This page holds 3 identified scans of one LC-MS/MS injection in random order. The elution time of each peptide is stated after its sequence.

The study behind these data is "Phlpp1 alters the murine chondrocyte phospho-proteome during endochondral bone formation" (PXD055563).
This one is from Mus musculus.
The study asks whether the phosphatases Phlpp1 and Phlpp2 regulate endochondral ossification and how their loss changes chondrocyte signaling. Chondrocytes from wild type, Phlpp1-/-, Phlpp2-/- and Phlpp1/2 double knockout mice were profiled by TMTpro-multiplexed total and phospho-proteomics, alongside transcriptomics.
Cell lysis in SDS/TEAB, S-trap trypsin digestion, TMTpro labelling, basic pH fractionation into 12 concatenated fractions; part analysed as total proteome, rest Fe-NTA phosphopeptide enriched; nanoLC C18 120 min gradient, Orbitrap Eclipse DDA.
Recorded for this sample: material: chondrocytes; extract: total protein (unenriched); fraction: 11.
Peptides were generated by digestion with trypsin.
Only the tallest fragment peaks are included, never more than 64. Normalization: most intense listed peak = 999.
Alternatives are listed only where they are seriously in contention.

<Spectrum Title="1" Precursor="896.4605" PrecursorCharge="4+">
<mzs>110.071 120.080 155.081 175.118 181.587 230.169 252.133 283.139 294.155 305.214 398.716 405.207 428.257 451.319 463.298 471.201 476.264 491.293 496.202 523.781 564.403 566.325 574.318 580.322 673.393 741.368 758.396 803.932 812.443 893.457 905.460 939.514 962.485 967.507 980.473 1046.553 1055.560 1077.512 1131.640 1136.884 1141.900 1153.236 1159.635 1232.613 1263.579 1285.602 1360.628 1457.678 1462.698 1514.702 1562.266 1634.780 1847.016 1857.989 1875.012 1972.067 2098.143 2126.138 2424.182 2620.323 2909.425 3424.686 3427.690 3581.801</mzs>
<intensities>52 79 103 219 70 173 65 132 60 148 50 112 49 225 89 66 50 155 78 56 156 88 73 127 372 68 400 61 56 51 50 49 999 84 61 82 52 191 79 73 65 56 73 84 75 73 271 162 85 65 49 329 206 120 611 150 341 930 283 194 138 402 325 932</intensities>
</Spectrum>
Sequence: [+304.2071]-RPDTGASGLPGRPGPPGPPGPPGEN[+0.9840]GFPGQMGIR (firm)
Peak assignments:
120.08 → imm. F
155.08 → int(PG)
175.12 → y1
252.13 → int(PGP)
283.14 → int(PGQ)
305.21 → cleaved tag
471.20 → int(PGQMG)
476.26 → y4
496.20 → int(PPGEN[+0.9840])
523.78 → b8^2+
574.32 → b15^3+
580.32 → b9^2+
673.39 → b3
741.37 → y7-NH3
758.40 → y7
803.93 → b14-NH3^2+
812.44 → b14^2+
893.46 → b26^3+
905.46 → y8
962.49 → y9
980.47 → y20^2+
1046.55 → b8
1077.51 → y10
1131.64 → a9
1159.64 → b9
1263.58 → y12
1360.63 → y13
1457.68 → y14
1514.70 → y15
1847.02 → a17
1857.99 → b17-NH3
1875.01 → b17
1972.07 → b18
2098.14 → a20
2126.14 → b20
2424.18 → y25
Eluted at 76.8 min

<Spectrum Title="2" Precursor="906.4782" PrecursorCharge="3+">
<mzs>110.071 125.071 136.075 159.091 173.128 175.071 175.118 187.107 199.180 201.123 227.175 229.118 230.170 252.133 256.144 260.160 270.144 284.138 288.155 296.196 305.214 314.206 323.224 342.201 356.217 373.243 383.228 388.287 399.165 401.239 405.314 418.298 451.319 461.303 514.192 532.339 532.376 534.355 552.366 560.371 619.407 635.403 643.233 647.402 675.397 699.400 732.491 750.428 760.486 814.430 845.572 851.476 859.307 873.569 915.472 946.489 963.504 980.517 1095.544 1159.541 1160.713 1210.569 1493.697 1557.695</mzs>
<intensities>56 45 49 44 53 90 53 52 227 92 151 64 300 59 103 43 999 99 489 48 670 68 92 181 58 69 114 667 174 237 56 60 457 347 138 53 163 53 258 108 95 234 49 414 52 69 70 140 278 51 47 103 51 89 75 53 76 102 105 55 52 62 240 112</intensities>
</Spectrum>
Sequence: SSILLDVK[+304.2071]PWDDETDM[+15.9949]TK[+304.2071] (firm)
Peak assignments:
159.09 → imm. W
175.07 → b2
260.16 → a3
270.14 → b3-H2O
288.16 → b3
296.20 → int(SIL-H2O)
305.21 → cleaved tag
314.21 → int(SIL)
342.20 → int(LLD)
373.24 → a4
383.23 → b4-H2O
399.17 → int(PWD)
401.24 → b4
451.32 → y1
514.19 → int(PWDD)
534.36 → y2-H2O
552.37 → y2
635.40 → y3-CH4SO
643.23 → int(PWDDE)
647.40 → int(DVK[+304.2071])
699.40 → y3
750.43 → y4-CH4SO
760.49 → int(LDVK[+304.2071])
814.43 → y4
851.48 → y5-CH4SO
915.47 → y5
980.52 → y6-CH4SO
1095.54 → y7-CH4SO
1159.54 → y7
1160.71 → b8
1210.57 → y8-CH4SO
1493.70 → y10-CH4SO
1557.70 → y10
Eluted at 95.4 min

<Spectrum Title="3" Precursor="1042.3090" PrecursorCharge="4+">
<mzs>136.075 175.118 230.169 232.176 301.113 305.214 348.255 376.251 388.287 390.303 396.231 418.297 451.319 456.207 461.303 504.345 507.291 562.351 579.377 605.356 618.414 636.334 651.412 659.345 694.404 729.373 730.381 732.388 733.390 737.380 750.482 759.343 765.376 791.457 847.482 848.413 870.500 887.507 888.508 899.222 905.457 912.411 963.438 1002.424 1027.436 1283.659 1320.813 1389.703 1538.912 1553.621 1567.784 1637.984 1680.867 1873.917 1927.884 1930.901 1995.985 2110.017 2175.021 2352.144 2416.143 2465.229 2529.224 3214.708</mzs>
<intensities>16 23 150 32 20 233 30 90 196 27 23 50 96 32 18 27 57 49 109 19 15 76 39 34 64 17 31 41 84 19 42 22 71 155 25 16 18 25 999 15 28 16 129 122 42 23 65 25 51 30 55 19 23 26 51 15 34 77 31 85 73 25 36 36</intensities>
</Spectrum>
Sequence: [+304.2071]-AMEEM[+15.9949]N[+0.9840]GK[+304.2071]DLEGENIEIVFAK[+304.2071]PPDQK[+304.2071] (firm)
Peak assignments:
301.11 → int(GEN)
305.21 → cleaved tag
348.26 → a1
376.25 → b1
396.23 → y4^2+
451.32 → y1
504.35 → int(AK[+304.2071])
507.29 → b2
562.35 → y2-NH3
579.38 → y2
605.36 → int(N[+0.9840]GK[+304.2071])
636.33 → b3
651.41 → int(FAK[+304.2071])
694.40 → y3
737.38 → a4
750.48 → int(VFAK[+304.2071])
765.38 → b4
791.46 → y4
848.41 → b5-CH4SO
870.50 → y5-H2O
888.51 → y5
912.41 → b5
963.44 → b6-CH4SO
1027.44 → b6
1320.81 → y6
1538.91 → y8
1567.78 → b9-CH4SO
1637.98 → y9
1680.87 → b10-CH4SO
1873.92 → b11
1995.99 → b13-CH4SO
2110.02 → b14-CH4SO
2352.14 → b16-CH4SO
2416.14 → b16
2465.23 → b17-CH4SO
2529.22 → b17
3214.71 → b21-CH4SO
Eluted at 97.0 min